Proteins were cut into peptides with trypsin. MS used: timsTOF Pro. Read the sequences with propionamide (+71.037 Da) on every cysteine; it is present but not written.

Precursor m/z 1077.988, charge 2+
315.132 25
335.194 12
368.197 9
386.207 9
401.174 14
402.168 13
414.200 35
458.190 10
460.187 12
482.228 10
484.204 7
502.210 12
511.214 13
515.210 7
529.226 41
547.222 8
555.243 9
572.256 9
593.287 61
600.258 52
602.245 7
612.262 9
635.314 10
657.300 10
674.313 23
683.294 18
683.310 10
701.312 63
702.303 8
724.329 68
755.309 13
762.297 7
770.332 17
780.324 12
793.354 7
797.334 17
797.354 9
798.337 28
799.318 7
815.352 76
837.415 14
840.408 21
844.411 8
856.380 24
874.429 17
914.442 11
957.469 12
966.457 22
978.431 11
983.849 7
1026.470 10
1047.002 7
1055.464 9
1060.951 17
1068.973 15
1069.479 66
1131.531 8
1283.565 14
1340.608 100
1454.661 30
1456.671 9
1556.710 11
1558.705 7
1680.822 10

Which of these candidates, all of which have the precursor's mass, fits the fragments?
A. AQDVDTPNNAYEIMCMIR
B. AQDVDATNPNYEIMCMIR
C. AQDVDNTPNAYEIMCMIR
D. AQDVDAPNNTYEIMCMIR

AQDVDATNPNYEIMCMIR, choice B. How many b and y ions match? 8 for A, 13 for B, 8 for C and 9 for D.

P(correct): 0.99
Peak annotations:
y10 1340.608
b8 815.352
y5 724.329
parent-NH3++ 1069.479
b7 701.312
y4 593.287
b6 600.258
b5 529.226
b4 414.200
y11 1454.661
b8-NH3 798.337
b3 315.132
y7 966.457
b7-H2O 683.294
b8-H2O 797.334
parent-H2O++ 1068.973
y6 837.415
b5-H2O 511.214
y16++ 978.431
int QDVD 458.190